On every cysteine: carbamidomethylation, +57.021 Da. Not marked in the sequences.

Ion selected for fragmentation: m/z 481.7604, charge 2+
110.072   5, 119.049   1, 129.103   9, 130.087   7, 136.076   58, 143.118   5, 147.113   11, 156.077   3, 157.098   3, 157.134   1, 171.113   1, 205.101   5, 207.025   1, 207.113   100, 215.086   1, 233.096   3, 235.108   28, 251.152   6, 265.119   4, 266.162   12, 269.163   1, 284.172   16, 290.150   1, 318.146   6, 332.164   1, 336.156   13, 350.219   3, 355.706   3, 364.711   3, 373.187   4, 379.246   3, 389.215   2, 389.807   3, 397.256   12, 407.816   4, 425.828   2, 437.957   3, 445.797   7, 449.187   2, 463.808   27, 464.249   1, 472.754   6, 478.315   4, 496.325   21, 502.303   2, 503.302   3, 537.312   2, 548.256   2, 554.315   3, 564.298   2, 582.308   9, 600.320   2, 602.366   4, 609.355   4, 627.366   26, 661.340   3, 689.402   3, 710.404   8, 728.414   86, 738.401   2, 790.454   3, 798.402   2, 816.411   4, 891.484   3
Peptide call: AYTMVLHK (prob. 99%)
PTMs: none
Calculated monoisotopic mass: 961.5055 Da
Precursor error: +0.8 ppm
Explained intensity: 81%
Backbone bonds with an ion: 7 of 7
Source protein: Cullin-3 (CUL3, Q13618)
Position in protein: 61-68
Taxon: Homo sapiens
Ion assignments: 207.11: a2, 728.41: y6, 136.08: Y immonium, 235.11: b2, 627.37: y5, 496.33: y4, 284.17: y2, 336.16: b3, 266.16: y2-18, 397.26: y3, 147.11: y1, 129.10: y1-18, 710.40: y6-18, 130.09: y1-17, 251.15: LH internal, 318.15: b3-18, 472.75: p-18^2, 110.07: H immonium, 205.10: TM-28 internal, 478.32: y4-18, 816.41: b7, 265.12: YT internal, 350.22: VLH internal, 661.34: b6-18, 233.10: TM internal, 355.71: y6-18^2, 364.71: y6^2, 891.48: y7, 379.25: y3-18, 449.19: b4-18, 798.40: b7-18, 548.26: b5-18, 215.09: TM-18 internal, 332.16: TMV internal

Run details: Material from Homo sapiens was analysed. Dissociation method: HCD.